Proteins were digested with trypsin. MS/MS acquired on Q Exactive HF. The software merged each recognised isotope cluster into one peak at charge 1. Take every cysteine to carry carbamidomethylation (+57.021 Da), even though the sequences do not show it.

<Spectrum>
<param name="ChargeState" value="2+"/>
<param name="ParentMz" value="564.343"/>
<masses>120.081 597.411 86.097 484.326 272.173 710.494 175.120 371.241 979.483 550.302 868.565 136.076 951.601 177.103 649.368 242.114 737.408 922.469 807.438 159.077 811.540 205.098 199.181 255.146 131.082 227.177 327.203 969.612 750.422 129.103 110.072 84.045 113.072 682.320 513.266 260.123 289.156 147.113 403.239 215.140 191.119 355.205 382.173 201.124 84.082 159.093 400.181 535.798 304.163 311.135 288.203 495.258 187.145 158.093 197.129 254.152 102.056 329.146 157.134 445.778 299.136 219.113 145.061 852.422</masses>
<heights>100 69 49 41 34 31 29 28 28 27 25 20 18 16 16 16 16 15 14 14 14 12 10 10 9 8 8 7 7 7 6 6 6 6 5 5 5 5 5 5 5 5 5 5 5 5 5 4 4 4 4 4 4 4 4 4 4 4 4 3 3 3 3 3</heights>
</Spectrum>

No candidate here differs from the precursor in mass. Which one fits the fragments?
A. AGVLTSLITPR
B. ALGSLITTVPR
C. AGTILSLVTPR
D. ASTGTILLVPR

Answer: D
Ion types: b and y; matched: 2 for A, 3 for B, 2 for C and 11 for D.

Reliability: very high
Matched peaks: 597.411 -> y5+, 86.097 -> imm L/I, 484.326 -> y4+, 272.173 -> y2+, 710.494 -> y6+, 175.120 -> y1+, 371.241 -> y3+, 868.565 -> y8+, 951.601 -> y9-H2O+, 242.114 -> b3-H2O+, 159.077 -> b2+, 811.540 -> y7+, 199.181 -> internal IL-CO, 255.146 -> y2-NH3+, 131.082 -> a2+, 227.177 -> internal IL, 969.612 -> y9+, 513.266 -> b6-H2O+, 260.123 -> b3+, 215.140 -> internal TI, 400.181 -> b5-H2O+, 187.145 -> internal TI-CO, 158.093 -> y1-NH3+, 197.129 -> internal VP, 299.136 -> b4-H2O+